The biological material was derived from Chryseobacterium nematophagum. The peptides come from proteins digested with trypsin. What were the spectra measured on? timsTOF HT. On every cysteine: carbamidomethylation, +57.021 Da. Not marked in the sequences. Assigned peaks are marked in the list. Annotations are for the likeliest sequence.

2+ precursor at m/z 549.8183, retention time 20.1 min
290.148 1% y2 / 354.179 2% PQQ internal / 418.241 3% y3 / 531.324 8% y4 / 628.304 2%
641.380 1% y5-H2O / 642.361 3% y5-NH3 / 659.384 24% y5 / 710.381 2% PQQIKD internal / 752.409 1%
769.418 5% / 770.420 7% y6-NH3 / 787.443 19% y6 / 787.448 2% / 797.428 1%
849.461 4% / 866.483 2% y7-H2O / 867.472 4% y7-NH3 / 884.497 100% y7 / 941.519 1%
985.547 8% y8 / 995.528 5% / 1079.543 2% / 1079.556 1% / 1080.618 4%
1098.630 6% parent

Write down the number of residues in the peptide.
Residue count: 9.

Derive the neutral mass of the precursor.
Neutral mass = 2 × (m/z − 1.00728) = 1097.622 Da.

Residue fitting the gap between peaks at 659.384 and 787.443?
The peaks are 128.059 apart, matching glutamine (Q) with residue mass 128.059.

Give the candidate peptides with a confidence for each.
LTPQQIKDR - firm, 99%

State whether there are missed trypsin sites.
Total missed: 1 (after K7).